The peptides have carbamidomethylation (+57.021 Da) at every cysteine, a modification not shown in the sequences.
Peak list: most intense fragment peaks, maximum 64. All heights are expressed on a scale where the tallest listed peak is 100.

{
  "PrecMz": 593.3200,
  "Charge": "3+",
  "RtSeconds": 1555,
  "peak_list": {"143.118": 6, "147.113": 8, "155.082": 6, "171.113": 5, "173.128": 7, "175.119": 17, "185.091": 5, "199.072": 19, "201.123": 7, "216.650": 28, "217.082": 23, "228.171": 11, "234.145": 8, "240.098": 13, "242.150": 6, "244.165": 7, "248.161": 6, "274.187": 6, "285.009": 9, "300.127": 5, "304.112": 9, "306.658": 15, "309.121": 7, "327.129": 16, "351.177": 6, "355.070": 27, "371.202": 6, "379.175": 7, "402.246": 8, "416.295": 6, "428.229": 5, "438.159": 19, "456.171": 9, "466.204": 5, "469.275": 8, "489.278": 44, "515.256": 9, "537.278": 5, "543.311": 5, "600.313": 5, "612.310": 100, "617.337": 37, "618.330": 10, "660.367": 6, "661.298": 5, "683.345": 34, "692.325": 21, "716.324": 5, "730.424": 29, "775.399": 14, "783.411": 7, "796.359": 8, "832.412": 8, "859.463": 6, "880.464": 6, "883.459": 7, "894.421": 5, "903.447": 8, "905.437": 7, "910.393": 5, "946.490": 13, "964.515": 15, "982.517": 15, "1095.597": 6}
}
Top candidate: VKLDSPPGTSLAPSGHSK (confidence 0.99)
Mods: none
Theoretical neutral mass: 1776.9370 Da
Precursor error: +0.7 ppm
Explained intensity: 32%
Measured neutral mass: 1776.938 Da
Residues whose order the peaks leave open: V1-K2, L3-S5, P6-T9
What each peak is: y1 (147.11); y2 (234.15); y3 (371.20); y4 (428.23); y5 (515.26); y6 (612.31); y6++ (306.66); y7 (683.35); y9 (883.46); b2 (228.17); b5 (543.31); b10 (982.52); b11 (1095.60); b10-H2O (964.52); internal PSGH (379.18); internal PSGHS (466.20)

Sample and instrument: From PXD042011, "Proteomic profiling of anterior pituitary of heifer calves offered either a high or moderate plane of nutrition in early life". Species sampled: Bos taurus. Digestion was done with trypsin. MS/MS on Q Exactive HF, fragmentation by HCD.